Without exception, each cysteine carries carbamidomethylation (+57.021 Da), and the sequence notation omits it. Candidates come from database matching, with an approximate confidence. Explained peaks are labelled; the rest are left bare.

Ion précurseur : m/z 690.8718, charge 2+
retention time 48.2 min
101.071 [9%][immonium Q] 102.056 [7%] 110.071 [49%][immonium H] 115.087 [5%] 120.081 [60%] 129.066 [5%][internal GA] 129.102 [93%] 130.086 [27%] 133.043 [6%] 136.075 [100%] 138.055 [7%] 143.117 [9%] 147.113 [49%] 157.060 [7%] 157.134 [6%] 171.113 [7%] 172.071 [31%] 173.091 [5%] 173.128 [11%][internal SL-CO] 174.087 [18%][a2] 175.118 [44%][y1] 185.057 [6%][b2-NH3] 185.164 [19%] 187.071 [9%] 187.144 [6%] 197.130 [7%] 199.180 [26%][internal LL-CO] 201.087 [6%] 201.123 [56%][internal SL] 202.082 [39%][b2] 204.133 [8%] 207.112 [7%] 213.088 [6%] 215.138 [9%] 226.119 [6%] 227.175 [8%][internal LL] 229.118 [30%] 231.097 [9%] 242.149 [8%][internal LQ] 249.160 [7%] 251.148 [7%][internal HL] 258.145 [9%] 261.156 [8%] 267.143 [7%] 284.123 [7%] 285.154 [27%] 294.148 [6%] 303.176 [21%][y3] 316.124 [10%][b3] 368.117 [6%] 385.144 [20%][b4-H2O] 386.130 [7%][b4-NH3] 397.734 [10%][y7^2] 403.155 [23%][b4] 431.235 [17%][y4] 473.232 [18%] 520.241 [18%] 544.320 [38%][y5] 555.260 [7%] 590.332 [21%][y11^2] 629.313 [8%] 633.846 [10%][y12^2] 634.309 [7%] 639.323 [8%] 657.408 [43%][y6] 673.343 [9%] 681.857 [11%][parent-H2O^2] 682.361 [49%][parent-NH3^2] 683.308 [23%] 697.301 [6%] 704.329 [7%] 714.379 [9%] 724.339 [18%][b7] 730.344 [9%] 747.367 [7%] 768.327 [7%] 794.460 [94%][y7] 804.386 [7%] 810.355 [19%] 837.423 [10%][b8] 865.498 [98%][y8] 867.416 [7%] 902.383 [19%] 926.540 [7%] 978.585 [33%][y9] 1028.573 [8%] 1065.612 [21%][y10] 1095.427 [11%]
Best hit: NSNSLAHLLQGAR, 99%
Theoretical neutral mass: 1379.7270 Da
Backbone bonds with an ion: 11 of 12
Protein match: N-alpha-acetyltransferase 15, NatA auxiliary subunit (A0A7M7Q6R8)
Position in protein: 755-767
Taxon: Nasonia vitripennis
Order not shown by the fragments: G11-A12

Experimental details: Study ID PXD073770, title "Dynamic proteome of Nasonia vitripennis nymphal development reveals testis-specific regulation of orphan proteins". The biological material was derived from Nasonia vitripennis. Peptides were generated by digestion with trypsin. The experiment used Q Exactive HF as its mass spectrometer.